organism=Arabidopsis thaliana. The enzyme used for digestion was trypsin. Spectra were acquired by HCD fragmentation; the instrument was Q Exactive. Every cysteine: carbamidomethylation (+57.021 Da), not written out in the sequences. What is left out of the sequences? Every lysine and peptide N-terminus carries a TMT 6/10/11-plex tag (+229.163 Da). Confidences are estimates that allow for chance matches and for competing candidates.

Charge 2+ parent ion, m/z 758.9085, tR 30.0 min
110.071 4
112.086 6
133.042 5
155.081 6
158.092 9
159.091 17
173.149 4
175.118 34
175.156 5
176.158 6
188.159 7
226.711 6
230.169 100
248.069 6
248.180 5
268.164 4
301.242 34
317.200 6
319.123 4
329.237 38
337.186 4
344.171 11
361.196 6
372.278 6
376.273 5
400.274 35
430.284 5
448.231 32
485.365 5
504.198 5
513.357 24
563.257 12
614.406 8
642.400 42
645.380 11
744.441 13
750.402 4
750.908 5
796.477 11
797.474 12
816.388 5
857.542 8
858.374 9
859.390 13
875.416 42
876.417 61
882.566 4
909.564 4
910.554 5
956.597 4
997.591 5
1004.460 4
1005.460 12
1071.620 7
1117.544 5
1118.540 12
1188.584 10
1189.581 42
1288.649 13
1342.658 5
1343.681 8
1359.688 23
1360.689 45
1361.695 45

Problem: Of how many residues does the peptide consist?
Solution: The peptide is 11 residues long.

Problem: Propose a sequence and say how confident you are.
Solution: VALEPGISCWR [near certain, 99%]

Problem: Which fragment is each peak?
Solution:
ion	m/z
y1	175.118
y2	361.196
y7	875.416
y8	1004.460
y9	1117.544
y10	1188.584
b1	329.237
b2	400.274
b3	513.357
b4	642.400
b6	796.477
b7	909.564
y1-NH3	158.092
y2-NH3	344.171
y3-NH3	504.198
a1	301.242
a2	372.278
a3	485.365
a4	614.406
parent-NH3^2	750.402
int. PGI	268.164
immonium R-NH3	112.086
immonium C(cam)	133.042
immonium W	159.091
intact tag	230.169
parent-NH3^2 iso1	750.908
b7 iso1	910.554

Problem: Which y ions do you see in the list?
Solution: y1, y2, y7, y8, y9 and y10.

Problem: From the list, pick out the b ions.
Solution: b1, b2, b3, b4, b6 and b7.

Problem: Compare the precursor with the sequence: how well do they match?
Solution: Error -3.0 ppm vs. calculated m/z 758.9108.